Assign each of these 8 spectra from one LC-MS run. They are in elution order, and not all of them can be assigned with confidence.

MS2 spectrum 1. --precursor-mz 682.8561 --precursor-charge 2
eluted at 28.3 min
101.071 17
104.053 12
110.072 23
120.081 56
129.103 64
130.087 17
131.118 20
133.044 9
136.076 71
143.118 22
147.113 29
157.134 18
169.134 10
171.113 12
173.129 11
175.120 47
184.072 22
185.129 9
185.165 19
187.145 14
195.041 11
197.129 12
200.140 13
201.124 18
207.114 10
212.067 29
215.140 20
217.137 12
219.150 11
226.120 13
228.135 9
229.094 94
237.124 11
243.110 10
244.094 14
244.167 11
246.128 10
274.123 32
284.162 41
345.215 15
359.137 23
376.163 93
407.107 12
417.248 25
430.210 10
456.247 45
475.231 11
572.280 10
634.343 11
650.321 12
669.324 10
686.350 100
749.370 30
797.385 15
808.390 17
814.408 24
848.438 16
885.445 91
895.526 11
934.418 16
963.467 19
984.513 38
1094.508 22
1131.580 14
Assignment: ISGTPSPSSALYGK (0.55) or something unlisted (0.45)
Identified fragments:
m/z 147.11: y1
m/z 201.12: b2
m/z 456.25: b5
m/z 129.10: y1-H2O
m/z 130.09: y1-NH3
m/z 173.13: a2
m/z 136.08: imm(Y)

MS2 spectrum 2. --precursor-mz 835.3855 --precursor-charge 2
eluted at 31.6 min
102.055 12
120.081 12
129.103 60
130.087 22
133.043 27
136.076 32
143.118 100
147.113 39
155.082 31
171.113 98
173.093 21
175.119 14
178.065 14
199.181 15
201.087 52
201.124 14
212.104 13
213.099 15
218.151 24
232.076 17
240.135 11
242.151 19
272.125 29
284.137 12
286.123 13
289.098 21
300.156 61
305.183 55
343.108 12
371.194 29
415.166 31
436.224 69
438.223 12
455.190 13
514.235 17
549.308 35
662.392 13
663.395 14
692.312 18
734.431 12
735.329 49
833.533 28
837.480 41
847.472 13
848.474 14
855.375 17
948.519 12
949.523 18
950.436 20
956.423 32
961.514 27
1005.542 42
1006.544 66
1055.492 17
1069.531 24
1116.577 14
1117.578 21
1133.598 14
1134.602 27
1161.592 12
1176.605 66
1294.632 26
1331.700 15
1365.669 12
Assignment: none found

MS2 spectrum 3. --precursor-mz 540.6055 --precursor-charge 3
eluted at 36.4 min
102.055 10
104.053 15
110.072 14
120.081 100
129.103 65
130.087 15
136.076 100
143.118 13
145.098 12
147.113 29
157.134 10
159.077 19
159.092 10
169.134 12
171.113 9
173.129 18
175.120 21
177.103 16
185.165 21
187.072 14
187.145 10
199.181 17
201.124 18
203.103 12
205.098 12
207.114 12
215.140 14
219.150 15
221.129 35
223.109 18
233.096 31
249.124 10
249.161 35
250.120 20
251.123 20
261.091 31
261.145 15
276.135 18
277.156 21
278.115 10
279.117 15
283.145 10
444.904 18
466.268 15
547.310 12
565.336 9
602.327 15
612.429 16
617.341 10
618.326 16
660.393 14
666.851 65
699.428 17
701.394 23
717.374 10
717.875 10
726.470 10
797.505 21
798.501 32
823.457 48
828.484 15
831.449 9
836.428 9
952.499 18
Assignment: DATPYDDRADLVIR (0.70) or something unlisted (0.30)
Identified fragments:
m/z 175.12: y1
m/z 618.33: y10++
m/z 666.85: y11++
m/z 444.90: y11+++
m/z 717.37: y12++
m/z 187.07: b2
m/z 159.08: a2
m/z 136.08: imm(Y)
m/z 717.88: y12++ isotope

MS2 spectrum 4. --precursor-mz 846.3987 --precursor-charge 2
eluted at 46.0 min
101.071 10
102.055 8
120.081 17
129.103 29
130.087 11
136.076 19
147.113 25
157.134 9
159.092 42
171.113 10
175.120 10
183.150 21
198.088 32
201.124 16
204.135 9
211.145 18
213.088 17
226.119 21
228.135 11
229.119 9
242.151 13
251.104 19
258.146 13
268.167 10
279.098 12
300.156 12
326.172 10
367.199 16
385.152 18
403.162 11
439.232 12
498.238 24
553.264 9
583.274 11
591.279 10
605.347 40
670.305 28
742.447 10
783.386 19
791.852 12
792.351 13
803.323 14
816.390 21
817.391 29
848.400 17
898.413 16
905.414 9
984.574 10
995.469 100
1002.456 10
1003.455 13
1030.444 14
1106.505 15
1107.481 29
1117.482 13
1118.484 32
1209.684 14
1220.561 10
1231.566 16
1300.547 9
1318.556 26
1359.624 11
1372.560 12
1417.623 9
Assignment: ATLGEISDAC(cam)EDVVGR (0.80) or something unlisted (0.20)
Identified fragments:
m/z 175.12: y1
m/z 905.41: y8
m/z 1107.48: y10
m/z 1220.56: y11
m/z 268.17: b3-H2O
m/z 102.06: imm(E)

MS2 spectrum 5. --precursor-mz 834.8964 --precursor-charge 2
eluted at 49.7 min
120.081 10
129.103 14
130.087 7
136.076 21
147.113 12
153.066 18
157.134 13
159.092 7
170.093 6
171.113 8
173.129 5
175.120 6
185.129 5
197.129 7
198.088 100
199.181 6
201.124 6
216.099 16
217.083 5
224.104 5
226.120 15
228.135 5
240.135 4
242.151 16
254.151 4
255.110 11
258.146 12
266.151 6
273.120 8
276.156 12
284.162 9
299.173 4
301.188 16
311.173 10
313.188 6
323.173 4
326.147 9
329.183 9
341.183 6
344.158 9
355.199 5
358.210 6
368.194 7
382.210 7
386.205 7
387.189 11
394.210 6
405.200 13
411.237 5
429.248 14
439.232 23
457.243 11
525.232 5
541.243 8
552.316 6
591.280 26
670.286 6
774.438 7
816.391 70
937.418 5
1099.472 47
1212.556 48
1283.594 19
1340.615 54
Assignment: EKQAPTGFYNAGEEK (0.90)
Chemical formula: C73H109N19O26; Bonds covered: 6 of 14
Identified fragments:
m/z 147.11: y1
m/z 276.16: y2
m/z 405.20: y3
m/z 1212.56: y11
m/z 1283.59: y12
m/z 258.15: b2
m/z 386.21: b3
m/z 457.24: b4
m/z 129.10: y1-H2O
m/z 130.09: y1-NH3
m/z 387.19: y3-H2O
m/z 240.14: b2-H2O
m/z 368.19: b3-H2O
m/z 439.23: b4-H2O
m/z 358.21: a3
m/z 429.25: a4
m/z 120.08: imm(F)
m/z 136.08: imm(Y)

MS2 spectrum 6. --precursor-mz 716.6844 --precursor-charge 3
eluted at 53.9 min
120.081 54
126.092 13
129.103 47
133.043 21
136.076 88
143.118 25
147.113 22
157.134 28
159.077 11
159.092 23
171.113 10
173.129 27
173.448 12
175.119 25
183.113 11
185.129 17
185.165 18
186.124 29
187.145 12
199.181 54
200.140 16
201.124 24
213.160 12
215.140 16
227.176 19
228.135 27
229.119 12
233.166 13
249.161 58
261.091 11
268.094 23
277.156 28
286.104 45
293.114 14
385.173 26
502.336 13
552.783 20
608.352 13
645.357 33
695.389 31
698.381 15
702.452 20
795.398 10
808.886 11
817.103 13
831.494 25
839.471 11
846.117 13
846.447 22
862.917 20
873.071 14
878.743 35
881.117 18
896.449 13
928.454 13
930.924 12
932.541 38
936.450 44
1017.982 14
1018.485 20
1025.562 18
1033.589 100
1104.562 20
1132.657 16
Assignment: IYFSANGVNKDEDPYFIR (0.80) or something unlisted (0.20)
Identified fragments:
m/z 175.12: y1
m/z 695.39: y5
m/z 862.92: y15++
m/z 936.45: y16++
m/z 1017.98: y17++
m/z 277.16: b2
m/z 930.92: b16++
m/z 249.16: a2
m/z 120.08: imm(F)
m/z 136.08: imm(Y)
m/z 1018.49: y17++ isotope

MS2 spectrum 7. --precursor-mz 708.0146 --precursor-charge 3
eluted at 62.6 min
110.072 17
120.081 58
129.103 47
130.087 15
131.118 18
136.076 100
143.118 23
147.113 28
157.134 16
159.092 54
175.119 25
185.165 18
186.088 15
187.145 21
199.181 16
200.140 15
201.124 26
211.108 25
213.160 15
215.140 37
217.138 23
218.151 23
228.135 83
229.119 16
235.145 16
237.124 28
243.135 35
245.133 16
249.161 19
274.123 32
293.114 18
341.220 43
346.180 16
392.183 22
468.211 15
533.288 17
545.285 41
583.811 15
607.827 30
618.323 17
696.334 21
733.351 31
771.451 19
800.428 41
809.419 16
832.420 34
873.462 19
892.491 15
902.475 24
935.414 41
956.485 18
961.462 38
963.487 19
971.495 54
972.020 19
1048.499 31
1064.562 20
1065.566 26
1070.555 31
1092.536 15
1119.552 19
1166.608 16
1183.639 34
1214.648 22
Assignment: LDHEDPIDILEVDNTEVR (0.90)
Chemical formula: C90H144N24O35; Bonds covered: 8 of 17
Identified fragments:
m/z 175.12: y1
m/z 618.32: y5
m/z 733.35: y6
m/z 832.42: y7
m/z 961.46: y8
m/z 229.12: b2
m/z 935.41: b8
m/z 468.21: b8++
m/z 1048.50: b9
m/z 211.11: b2-H2O
m/z 201.12: a2
m/z 110.07: imm(H)

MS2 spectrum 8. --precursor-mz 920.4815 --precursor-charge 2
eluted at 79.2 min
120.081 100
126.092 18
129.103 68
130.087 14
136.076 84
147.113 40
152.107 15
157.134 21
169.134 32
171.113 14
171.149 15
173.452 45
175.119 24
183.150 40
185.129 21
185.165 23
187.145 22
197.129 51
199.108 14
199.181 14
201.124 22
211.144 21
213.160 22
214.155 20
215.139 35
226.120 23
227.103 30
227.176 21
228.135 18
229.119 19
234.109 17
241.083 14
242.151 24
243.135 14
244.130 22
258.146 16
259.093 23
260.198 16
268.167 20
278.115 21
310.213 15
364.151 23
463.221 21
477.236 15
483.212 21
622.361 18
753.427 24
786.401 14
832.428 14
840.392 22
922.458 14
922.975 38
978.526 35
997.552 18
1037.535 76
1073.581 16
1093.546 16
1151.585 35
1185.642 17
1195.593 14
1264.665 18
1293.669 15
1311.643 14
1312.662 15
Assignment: ITFDVLNPFTVDSMLK (0.90)
Chemical formula: C85H134N18O25S; Bonds covered: 7 of 15
Identified fragments:
m/z 147.11: y1
m/z 260.20: y2
m/z 1037.54: y9
m/z 1151.59: y10
m/z 1264.67: y11
m/z 215.14: b2
m/z 477.24: b4
m/z 129.10: y1-H2O
m/z 130.09: y1-NH3
m/z 197.13: b2-H2O
m/z 786.40: b7-NH3
m/z 187.15: a2
m/z 364.15: int TFD
m/z 463.22: int TFDV
m/z 120.08: imm(F)

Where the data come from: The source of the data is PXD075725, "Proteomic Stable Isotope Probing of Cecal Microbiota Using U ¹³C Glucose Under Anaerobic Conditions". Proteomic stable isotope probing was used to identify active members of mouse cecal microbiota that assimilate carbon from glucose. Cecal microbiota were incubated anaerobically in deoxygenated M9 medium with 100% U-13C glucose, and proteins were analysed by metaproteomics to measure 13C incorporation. Protein cleavage by trypsin. Instrument: Orbitrap Fusion Lumos, HCD.